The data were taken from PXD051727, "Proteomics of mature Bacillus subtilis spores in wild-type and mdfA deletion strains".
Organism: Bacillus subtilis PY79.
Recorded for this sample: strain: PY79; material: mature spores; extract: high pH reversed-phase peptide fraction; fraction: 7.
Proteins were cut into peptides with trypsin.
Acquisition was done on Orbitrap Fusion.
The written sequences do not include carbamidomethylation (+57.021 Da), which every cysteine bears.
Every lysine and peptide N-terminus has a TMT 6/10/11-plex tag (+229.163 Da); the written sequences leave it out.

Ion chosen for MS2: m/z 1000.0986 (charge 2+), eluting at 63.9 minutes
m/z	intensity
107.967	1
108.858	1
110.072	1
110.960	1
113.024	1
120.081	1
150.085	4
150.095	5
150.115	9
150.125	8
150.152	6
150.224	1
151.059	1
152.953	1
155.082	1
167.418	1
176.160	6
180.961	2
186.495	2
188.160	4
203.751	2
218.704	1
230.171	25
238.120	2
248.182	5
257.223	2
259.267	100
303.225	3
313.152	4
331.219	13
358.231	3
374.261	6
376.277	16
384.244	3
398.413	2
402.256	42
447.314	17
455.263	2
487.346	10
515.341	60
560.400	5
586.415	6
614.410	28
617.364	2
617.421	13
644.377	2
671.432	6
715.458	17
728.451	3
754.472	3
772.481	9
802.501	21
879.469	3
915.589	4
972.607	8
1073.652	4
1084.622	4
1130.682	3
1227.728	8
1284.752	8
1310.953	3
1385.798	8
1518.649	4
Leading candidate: TALVTGPGTGIGQGIAK, 99%
Mods: only the fixed ones; Monoisotopic mass: 1998.1879 Da; Mass error: -2.6 ppm; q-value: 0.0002; From protein: 2-dehydro-3-deoxy-D-gluconate 5-dehydrogenase (kduD, P50842); Residues: 14-30; Order taken from the database: G12-Q13
Assignments: y1 = 376.28, y2 = 447.31, y3 = 560.40, y4 = 617.42, y6 = 802.50, y7 = 915.59, y8 = 972.61, y9 = 1073.65, y10 = 1130.68, y11 = 1227.73, y12 = 1284.75, y13 = 1385.80, b1 = 331.22, b2 = 402.26, b3 = 515.34, b4 = 614.41, b5 = 715.46, b6 = 772.48, b10 = 1084.62, y5-NH3 = 728.45, b2-H2O = 384.24, b6-H2O = 754.47, a1 = 303.23, a2 = 374.26, a3 = 487.35, a4 = 586.42, internal GP = 155.08, internal TGPG = 313.15, cleaved tag = 230.17